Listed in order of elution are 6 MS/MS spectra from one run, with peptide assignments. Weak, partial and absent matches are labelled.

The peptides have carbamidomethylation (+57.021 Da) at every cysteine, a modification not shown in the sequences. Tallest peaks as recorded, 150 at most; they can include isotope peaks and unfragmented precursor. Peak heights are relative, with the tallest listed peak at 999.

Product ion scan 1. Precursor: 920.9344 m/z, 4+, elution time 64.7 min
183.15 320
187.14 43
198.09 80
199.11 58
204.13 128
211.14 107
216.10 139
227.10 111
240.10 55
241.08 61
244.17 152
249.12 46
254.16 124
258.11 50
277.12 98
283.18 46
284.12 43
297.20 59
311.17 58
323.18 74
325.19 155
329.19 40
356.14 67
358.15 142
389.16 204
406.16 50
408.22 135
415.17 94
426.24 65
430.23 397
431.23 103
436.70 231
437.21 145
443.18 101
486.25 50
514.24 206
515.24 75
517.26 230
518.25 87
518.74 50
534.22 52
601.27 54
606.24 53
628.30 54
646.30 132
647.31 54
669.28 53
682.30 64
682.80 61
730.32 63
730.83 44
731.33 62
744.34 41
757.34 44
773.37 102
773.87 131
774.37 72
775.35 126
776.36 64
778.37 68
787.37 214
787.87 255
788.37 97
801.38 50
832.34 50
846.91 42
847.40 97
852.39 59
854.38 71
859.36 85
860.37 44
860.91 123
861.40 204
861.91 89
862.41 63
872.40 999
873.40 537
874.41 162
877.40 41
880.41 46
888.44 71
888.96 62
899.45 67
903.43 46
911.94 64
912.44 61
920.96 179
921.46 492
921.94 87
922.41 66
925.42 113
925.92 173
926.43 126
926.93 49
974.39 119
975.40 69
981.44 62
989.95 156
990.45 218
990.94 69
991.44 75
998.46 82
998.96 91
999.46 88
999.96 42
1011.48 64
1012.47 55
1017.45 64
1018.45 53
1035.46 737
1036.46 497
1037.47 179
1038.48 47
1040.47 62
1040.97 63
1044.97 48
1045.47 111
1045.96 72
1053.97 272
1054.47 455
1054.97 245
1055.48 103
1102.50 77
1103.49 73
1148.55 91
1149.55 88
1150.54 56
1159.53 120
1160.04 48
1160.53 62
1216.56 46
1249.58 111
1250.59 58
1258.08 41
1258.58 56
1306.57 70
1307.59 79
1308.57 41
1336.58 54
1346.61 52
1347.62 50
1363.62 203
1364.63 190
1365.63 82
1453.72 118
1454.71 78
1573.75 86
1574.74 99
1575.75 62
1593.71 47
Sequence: YGHGVSEEDKGFGPIFEEQPIN[+0.9840]TIYPEESPEGK
Certainty: toss-up, 45%
Also possible: YGHGVSEEDKGFGPIFEEQPINTIYPEESPEGK isolated at M+1 (toss-up, 40%)
Source protein: Contactin-1 (CNTN1, A0A6J2D2P5) | Protein's organism: Zalophus californianus
Fragment matches, taking the likeliest candidate:
872.40 y(8)+
1035.46 y(9)+
873.40 y(8)+ isotope
1036.46 y(9)+ isotope
1054.47 y(18)++
430.23 y(4)+
183.15 int PI-CO
1053.97 b(19)++
787.87 b(15)++ isotope
1054.97 y(18)++ isotope
436.70 y(8)++
517.26 y(5)+
990.45 b(18)++ isotope
787.37 b(15)++
514.24 b(5)+
861.40 b(16)++ isotope
1037.47 y(9)+ 2nd isotope
925.92 b(17)++ isotope
874.41 y(8)+ 2nd isotope
989.95 b(18)++
437.21 y(8)++ isotope
358.15 b(3)+
646.30 y(6)+
204.13 y(2)+
926.43 b(17)++ 2nd isotope
775.35 y(7)+
860.91 b(16)++
974.39 b(9)+
925.42 b(17)++
1045.47 b(19)-NH3++
1249.58 y(11)+
227.10 int PE
211.14 int PI
431.23 y(4)+ isotope
1055.48 y(18)++ 2nd isotope
443.18 int PEES
1574.74 y(14)+
277.12 int FE
788.37 b(15)++ 2nd isotope
415.17 b(4)+
1148.55 y(10)+
861.91 b(16)++ 2nd isotope
1149.55 y(10)+ isotope
1573.75 b(15)+
859.36 b(8)+
991.44 b(18)++ 3rd isotope
515.24 b(5)+ isotope
854.38 y(8)-H2O+
1306.57 b(12)+
975.40 b(9)+ isotope
990.94 b(18)++ 2nd isotope
778.37 b(15)-H2O++
356.14 int PEE
682.30 b(13)++
1017.45 y(9)-H2O+
730.32 b(7)+
862.41 b(16)++ 3rd isotope
1575.75 y(14)+ isotope
981.44 b(18)-NH3++
731.33 b(14)++ isotope
682.80 b(13)++ isotope
852.39 b(16)-NH3++
1250.59 y(11)+ isotope
199.11 int PE-CO
1258.58 b(23)-H2O++ isotope
1012.47 b(27)+++
240.10 int EQ-H2O
628.30 y(6)-H2O+
647.31 y(6)+ isotope
601.27 b(6)+
669.28 int PEESPE
1018.45 y(9)-H2O+ isotope
534.22 int FEEQ
1346.61 y(12)-H2O+
258.11 int EQ
406.16 int FEE
486.25 a(5)+
1347.62 y(12)-H2O+ isotope
926.93 b(17)++ 3rd isotope
1044.97 b(19)-H2O++
1216.56 b(22)++
249.12 int FE-CO
757.34 y(7)-H2O+
860.37 b(8)+ isotope
730.83 b(14)++
284.12 int PEG
1258.08 b(23)-H2O++

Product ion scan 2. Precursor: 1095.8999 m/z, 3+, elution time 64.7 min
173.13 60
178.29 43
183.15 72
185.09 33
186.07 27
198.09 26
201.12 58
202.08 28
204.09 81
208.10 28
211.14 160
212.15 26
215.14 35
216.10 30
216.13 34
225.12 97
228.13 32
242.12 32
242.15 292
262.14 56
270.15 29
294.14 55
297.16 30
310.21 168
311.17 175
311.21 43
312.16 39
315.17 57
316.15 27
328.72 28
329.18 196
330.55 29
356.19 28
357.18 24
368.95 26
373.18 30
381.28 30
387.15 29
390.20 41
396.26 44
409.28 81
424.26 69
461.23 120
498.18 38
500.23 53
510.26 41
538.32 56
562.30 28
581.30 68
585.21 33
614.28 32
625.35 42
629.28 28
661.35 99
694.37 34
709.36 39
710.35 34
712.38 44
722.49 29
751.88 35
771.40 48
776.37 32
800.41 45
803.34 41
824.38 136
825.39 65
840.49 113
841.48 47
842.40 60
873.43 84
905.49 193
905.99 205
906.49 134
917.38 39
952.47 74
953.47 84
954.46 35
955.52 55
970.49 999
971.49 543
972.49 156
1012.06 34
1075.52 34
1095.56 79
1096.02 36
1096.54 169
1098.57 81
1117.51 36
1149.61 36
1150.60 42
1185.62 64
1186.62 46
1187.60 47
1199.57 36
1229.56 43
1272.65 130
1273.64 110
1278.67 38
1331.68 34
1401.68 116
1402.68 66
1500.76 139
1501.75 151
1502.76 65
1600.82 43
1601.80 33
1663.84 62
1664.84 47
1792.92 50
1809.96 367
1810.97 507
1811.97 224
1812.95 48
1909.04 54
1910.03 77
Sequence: LQSLNSSEDSTTLVPLVVESSKPPDTVAQDK isolated at M+1
Certainty: very likely, 90%
Also possible: LQSLN[+0.9840]SSEDSTTLVPLVVESSKPPDTVAQDK (long shot, 10%)
Either deamidation, or the instrument picked a heavier isotope.
Modified residues: none | Source protein: Soluble lamin-associated protein of 75 kDa isoform X1 (FAM169A, A0A6J2E1Y7) | Protein's organism: Zalophus californianus | Order not fixed by the main ion series: L1-Q2, L4-L13, P15-L16, T26-V27, D30-K31
Fragment matches, taking the likeliest candidate:
970.49 y(9)+
971.49 y(9)+ isotope
1810.97 y(17)+ isotope
1809.96 y(17)+
242.15 b(2)+
1811.97 y(17)+ 2nd isotope
905.99 y(17)++ isotope
329.18 b(3)+
905.49 y(17)++
311.17 b(3)-H2O+
310.21 int LVP
211.14 int PL
972.49 y(9)+ 2nd isotope
1500.76 y(14)+
906.49 y(17)++ 2nd isotope
1272.65 y(12)+
461.23 y(4)+
1401.68 y(13)+
661.35 y(6)+
225.12 b(2)-NH3+
873.43 y(8)+
953.47 y(9)-NH3+
1098.57 y(10)+
409.28 int VPLV
1095.56 precursor+++
952.47 y(9)-H2O+
183.15 int PL-CO
424.26 b(4)-H2O+
581.30 int PPDTVA
1402.68 y(13)+ isotope
1185.62 y(11)+
842.40 b(8)-NH3+
173.13 int SL-CO
201.12 int SL
315.17 int SLN
262.14 y(2)+
538.32 int PLVVE
1909.04 y(18)+
1792.92 y(17)-NH3+
1186.62 y(11)+ isotope
800.41 y(15)++
625.35 int PLVVES
510.26 int PPDTV
390.20 y(3)+
312.16 b(3)-NH3+
1149.61 b(22)-NH3++
215.14 int TL
216.13 int SK
776.37 y(7)+
228.13 int LN
216.10 int QS
373.18 y(3)-NH3+
297.16 int SLN-H2O
202.08 int NS
212.15 int PL isotope
198.09 int QS-H2O

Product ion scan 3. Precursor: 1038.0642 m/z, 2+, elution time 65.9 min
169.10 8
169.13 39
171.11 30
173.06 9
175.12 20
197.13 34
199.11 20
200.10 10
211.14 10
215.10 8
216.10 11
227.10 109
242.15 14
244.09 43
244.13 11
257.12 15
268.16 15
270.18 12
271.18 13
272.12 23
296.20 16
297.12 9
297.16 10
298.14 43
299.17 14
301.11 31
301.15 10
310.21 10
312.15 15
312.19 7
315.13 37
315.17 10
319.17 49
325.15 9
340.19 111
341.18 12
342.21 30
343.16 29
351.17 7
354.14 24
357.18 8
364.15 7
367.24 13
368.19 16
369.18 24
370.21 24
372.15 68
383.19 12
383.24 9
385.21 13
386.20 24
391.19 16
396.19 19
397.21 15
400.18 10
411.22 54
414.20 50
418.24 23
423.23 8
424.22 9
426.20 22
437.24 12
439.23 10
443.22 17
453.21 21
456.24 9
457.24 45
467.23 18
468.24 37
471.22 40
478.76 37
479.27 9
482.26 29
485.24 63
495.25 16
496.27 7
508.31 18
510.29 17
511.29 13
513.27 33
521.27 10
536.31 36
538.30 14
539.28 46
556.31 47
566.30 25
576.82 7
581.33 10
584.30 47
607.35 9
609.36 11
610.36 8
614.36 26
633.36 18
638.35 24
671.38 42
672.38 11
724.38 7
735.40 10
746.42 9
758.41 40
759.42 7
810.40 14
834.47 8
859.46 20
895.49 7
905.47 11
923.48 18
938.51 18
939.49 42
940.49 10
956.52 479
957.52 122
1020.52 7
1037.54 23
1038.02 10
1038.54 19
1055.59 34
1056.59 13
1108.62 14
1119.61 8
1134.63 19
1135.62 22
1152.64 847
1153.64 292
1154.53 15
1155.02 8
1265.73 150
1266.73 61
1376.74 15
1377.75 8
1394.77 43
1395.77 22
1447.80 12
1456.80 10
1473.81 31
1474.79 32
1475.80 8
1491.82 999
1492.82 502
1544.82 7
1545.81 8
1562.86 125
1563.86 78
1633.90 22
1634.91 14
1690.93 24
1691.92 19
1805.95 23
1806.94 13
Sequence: GIVN[+0.9840]GAAPELPVPTSGPVVGSR
Certainty: near certain, 99%
Modified residues: deamidation on N4 | Source protein: Vacuolar proton pump subunit B (ATP6V1B2, A0A6J2DJD3) | Protein's organism: Zalophus californianus | Order not fixed by the main ion series: G1-I2, P17-V18, G20-S21
Fragment matches:
1491.82 y(15)+
1152.64 y(12)+
1492.82 y(15)+ isotope
956.52 y(10)+
1153.64 y(12)+ isotope
1265.73 y(13)+
1562.86 y(16)+
957.52 y(10)+ isotope
340.19 int PEL
227.10 int PE
1563.86 y(16)+ isotope
1266.73 y(13)+ isotope
411.22 int APEL
319.17 y(3)+
584.30 b(7)+
556.31 a(7)+
539.28 int PVPTSG
298.14 int APE
244.09 int N[+0.9840]GA
1394.77 y(14)+
671.38 y(7)+
939.49 y(10)-NH3+
758.41 y(8)+
169.13 int PV-CO
315.13 int N[+0.9840]GAA
536.31 int PELPV
1055.59 y(11)+
197.13 int PV
513.27 b(6)+
1474.79 y(15)-NH3+
1473.81 y(15)-H2O+
171.11 b(2)+
343.16 int VN[+0.9840]GA
482.26 int PVPTS
614.36 y(6)+
566.30 b(7)-H2O+
1690.93 y(18)+
369.18 int AAPE
418.24 y(4)+
1805.95 y(19)+
272.12 int VN[+0.9840]G
1135.62 y(12)-NH3+
1633.90 y(17)+
1395.77 y(14)+ isotope
199.11 int PT
175.12 y(1)+
859.46 y(9)+
1134.63 y(12)-H2O+
938.51 y(10)-H2O+
923.48 b(10)+
633.36 y(13)++
368.19 b(4)-NH3+
495.25 b(6)-H2O+
296.20 int PVV
1376.74 y(14)-H2O+
810.40 b(9)+
1634.91 y(17)+ isotope
385.21 b(4)+
1056.59 y(11)+ isotope
270.18 b(3)+
437.24 int PELP
341.18 int SGPV
905.47 b(10)-H2O+
672.38 y(7)+ isotope
244.13 int VGS
211.14 int LP
940.49 y(10)-NH3+ isotope
200.10 int GAA
310.21 int LPV
297.16 int GAAP
746.42 y(15)++
424.22 b(5)-H2O+
173.06 int N[+0.9840]G
215.10 int VN[+0.9840]
1377.75 y(14)-H2O+ isotope
1475.80 y(15)-NH3+ isotope
1119.61 b(12)+
1545.81 y(16)-NH3+
169.10 int AP
576.82 y(12)++
895.49 a(10)+
1020.52 b(11)+
1544.82 y(16)-H2O+
759.42 y(8)+ isotope

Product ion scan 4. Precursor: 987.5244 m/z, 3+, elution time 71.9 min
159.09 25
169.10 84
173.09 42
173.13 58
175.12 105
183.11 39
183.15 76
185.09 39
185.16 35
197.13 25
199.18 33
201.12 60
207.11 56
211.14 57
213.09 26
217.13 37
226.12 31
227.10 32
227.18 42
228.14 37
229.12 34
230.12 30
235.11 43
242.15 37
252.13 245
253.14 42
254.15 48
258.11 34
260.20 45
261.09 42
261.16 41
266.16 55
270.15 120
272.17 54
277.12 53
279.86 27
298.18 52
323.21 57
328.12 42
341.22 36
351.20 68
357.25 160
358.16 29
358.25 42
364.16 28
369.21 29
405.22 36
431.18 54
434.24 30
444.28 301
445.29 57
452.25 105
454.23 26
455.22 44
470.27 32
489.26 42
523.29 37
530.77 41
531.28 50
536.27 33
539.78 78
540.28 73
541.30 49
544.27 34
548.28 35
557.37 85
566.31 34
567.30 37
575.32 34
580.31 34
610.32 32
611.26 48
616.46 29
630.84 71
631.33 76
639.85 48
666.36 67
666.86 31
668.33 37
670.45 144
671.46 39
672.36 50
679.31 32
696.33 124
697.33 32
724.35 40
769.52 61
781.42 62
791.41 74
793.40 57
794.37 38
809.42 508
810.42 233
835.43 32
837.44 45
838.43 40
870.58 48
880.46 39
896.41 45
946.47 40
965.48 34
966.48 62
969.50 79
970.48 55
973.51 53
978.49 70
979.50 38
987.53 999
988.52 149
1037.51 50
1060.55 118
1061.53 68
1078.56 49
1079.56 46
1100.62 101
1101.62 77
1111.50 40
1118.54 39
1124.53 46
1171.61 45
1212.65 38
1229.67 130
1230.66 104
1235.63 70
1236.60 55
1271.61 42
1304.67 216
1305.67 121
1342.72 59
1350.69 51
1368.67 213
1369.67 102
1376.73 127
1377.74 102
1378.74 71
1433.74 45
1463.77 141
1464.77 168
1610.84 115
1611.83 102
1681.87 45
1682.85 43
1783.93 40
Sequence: HKSDVEIPATVTAFSFEDDTVLLSPLK isolated at M+1
Certainty: near certain, 99%
Modified residues: none | Source protein: Gamma-adducin isoform X1 (ADD3, A0A6J2D163) | Protein's organism: Zalophus californianus | Order not fixed by the main ion series: H1-K2, S3-E6, P8-A9, V11-T12, L26-K27
Fragment matches:
809.42 b(7)+
444.28 y(4)+
252.13 int PAT-H2O
810.42 b(7)+ isotope
1464.77 y(13)+ isotope
357.25 y(3)+
670.45 y(6)+
1463.77 y(13)+
1229.67 y(11)+
1376.73 y(12)+
696.33 b(6)+
270.15 int PAT
1060.55 b(10)-H2O+
1610.84 y(14)+
1377.74 y(12)+ isotope
1611.83 y(14)+ isotope
1100.62 y(10)+
557.37 y(5)+
169.10 int PA
539.78 b(10)++
1101.62 y(10)+ isotope
631.33 b(12)-NH3++
183.15 int IP-CO
791.41 b(7)-H2O+
540.28 b(10)++ isotope
630.84 b(12)-H2O++
1378.74 y(12)+ 2nd isotope
1061.53 b(10)-NH3+
666.36 b(13)-H2O++
769.52 y(7)+
201.12 int TV
173.13 int TV-CO
211.14 int IP
445.29 y(4)+ isotope
207.11 int FS-CO
266.16 b(2)+
431.18 int SDVE
277.12 int FE
298.18 int LSP
1350.69 b(25)++
1078.56 b(10)+
541.30 int PATVTA
870.58 y(8)+
639.85 b(12)++
1079.56 b(10)+ isotope
1681.87 y(15)+
260.20 y(2)+
235.11 int FS
227.18 int LL
358.25 y(3)+ isotope
173.09 int AT
489.26 b(9)++
253.14 int PAT-H2O isotope
530.77 b(10)-H2O++
185.09 int SP
183.11 int TV-H2O
1212.65 y(11)-NH3+
405.22 b(7)++
580.31 b(11)-H2O++
229.12 int VE
199.18 int LL-CO
679.31 b(6)-NH3+
470.27 int PATVT
697.33 b(6)+ isotope
666.86 b(13)-H2O++ isotope
369.21 int PATV

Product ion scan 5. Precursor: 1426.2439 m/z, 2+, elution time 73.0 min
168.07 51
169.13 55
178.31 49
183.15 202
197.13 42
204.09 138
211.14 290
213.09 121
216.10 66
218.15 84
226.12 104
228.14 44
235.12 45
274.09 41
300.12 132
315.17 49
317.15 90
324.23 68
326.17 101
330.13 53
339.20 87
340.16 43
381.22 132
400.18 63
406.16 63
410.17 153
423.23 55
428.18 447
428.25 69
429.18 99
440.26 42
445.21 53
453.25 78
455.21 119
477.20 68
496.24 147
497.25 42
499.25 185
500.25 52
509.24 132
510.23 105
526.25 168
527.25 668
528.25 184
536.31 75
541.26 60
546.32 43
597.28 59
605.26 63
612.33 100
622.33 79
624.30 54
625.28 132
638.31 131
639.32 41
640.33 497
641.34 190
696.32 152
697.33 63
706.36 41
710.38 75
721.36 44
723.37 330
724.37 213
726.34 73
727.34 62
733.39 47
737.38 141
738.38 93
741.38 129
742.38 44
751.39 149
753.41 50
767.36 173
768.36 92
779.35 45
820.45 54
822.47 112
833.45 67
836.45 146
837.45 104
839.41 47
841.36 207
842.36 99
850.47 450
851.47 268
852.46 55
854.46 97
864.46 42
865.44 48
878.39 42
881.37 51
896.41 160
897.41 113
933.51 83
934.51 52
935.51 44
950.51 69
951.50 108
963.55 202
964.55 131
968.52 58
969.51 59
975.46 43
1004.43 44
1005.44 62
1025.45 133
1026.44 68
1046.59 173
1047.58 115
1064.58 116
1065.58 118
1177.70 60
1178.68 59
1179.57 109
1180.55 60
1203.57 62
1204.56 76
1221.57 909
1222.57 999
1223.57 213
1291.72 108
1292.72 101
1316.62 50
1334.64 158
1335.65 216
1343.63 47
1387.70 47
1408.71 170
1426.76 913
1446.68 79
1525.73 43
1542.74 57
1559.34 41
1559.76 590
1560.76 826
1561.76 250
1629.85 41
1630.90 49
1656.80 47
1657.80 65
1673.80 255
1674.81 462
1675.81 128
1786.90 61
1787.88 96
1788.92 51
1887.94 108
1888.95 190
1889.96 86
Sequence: LPIPDSQVITINPQLPVEEAAEDYAK isolated at M+1
Certainty: likely, 80%
Also possible: LPIPDSQVITIN[+0.9840]PQLPVEEAAEDYAK (long shot, 5%)
Source protein: 6-phosphogluconolactonase (PGLS, A0A6J2CJQ4) | Protein's organism: Zalophus californianus
Fragment matches, taking the likeliest candidate:
1222.57 y(11)+ isotope
1221.57 y(11)+
1560.76 y(14)+ isotope
527.25 int PDSQV
1559.76 y(14)+
640.33 int PDSQVI
1674.81 y(15)+ isotope
850.47 b(8)+
428.18 int PDSQ
211.14 b(2)+
851.47 b(8)+ isotope
1673.80 y(15)+
1561.76 y(14)+ 2nd isotope
1335.65 y(12)+ isotope
1223.57 y(11)+ 2nd isotope
183.15 a(2)+
963.55 b(9)+
641.34 int PDSQVI isotope
1888.95 y(17)+ isotope
528.25 int PDSQV isotope
767.36 y(7)+
1046.59 b(10)-H2O+
526.25 int PVEEA
896.41 y(8)+
1334.64 y(12)+
696.32 y(6)+
751.39 b(7)+
496.24 y(4)+
1025.45 y(9)+
381.22 y(3)+
300.12 int PDS
625.28 y(5)+
964.55 b(9)+ isotope
638.31 int PIPDSQ
1675.81 y(15)+ 2nd isotope
455.21 int PVEE
1047.58 b(10)-NH3+
897.41 y(8)+ isotope
822.47 a(8)+
1291.72 b(12)+
1887.94 y(17)+
326.17 int IPD
1292.72 b(12)+ isotope
429.18 int PDSQ isotope
768.36 y(7)+ isotope
339.20 int PQL
1889.96 y(17)+ 2nd isotope
218.15 y(2)+
453.25 int INPQ
536.31 b(5)+
324.23 b(3)+
1026.44 y(9)+ isotope
833.45 b(8)-NH3+
1657.80 y(15)-NH3+ isotope
697.33 y(6)+ isotope
1203.57 y(11)-H2O+
1786.90 y(16)+
1177.70 b(11)+
597.28 int PVEEAA
1542.74 y(14)-NH3+
423.23 int PIPD
330.13 int EEA
1316.62 y(12)-H2O+
315.17 int SQV
733.39 b(7)-H2O+
1656.80 y(15)-NH3+
497.25 y(4)+ isotope
878.39 y(8)-H2O+

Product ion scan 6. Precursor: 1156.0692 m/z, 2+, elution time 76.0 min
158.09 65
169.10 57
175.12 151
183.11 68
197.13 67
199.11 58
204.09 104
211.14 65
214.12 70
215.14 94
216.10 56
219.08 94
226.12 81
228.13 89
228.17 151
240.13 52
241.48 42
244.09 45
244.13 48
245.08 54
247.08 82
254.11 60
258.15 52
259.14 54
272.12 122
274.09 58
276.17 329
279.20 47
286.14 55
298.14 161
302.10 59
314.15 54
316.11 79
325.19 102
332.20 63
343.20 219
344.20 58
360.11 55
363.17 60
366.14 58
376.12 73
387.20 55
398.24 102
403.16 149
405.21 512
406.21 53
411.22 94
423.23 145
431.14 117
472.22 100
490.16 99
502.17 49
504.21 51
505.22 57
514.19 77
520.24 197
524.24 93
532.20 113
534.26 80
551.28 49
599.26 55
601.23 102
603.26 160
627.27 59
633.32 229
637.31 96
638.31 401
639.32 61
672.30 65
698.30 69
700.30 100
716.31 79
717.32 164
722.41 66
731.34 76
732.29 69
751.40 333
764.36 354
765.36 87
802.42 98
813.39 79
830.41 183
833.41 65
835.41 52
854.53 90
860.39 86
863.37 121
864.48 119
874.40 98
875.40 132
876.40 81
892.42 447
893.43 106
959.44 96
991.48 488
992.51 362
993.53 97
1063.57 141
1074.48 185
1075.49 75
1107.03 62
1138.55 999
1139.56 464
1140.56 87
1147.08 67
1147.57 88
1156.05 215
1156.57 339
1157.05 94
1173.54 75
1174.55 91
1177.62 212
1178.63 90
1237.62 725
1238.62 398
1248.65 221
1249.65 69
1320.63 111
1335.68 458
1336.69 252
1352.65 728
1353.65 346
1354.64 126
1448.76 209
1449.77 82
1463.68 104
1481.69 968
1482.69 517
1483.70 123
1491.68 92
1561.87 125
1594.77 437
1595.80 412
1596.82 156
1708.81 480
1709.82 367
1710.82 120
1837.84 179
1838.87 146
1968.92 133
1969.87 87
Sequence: LTADDEAFLSANAGAILSQFEK
Certainty: very likely, 90%
Modified residues: none | Source protein: Protein LZIC (LZIC, A0A6J2E5L3) | Protein's organism: Zalophus californianus | Order not fixed by the main ion series: L1-T2, A3-A7, A13-A15, F20-K22
Fragment matches:
405.21 y(3)-H2O+
1335.68 y(13)+
638.31 y(5)+
751.40 y(6)+
1336.69 y(13)+ isotope
1248.65 y(12)+
1177.62 y(11)+
1448.76 y(14)+
423.23 y(3)+
1063.57 y(10)+
863.37 b(8)+
864.48 y(7)+
215.14 b(2)+
1178.63 y(11)+ isotope
1147.57 precursor-H2O++ isotope
1449.77 y(14)+ isotope
534.26 y(4)-NH3+
716.31 b(7)+
698.30 b(7)-H2O+
1249.65 y(12)+ isotope
1147.08 precursor-H2O++
197.13 b(2)-H2O+
639.32 y(5)+ isotope
627.27 b(6)-H2O+
406.21 y(3)-H2O+ isotope
258.15 y(2)-H2O+
551.28 y(4)+

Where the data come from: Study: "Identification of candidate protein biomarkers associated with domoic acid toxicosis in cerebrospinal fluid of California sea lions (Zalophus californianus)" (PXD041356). The sample was taken from Zalophus californianus. Proteomics of cerebrospinal fluid from stranded California sea lions to find candidate biomarkers of domoic acid toxicosis. Animals were grouped as acute toxicosis (n=8), chronic toxicosis (n=19) or no toxicosis (n=13), with 40 post-mortem CSF samples analysed label-free. Sample conditions: material: cerebrospinal fluid; setting: stranded animals in rehabilitation, collected post-mortem. Digestion: trypsin. The measurements were made on Orbitrap Fusion Lumos.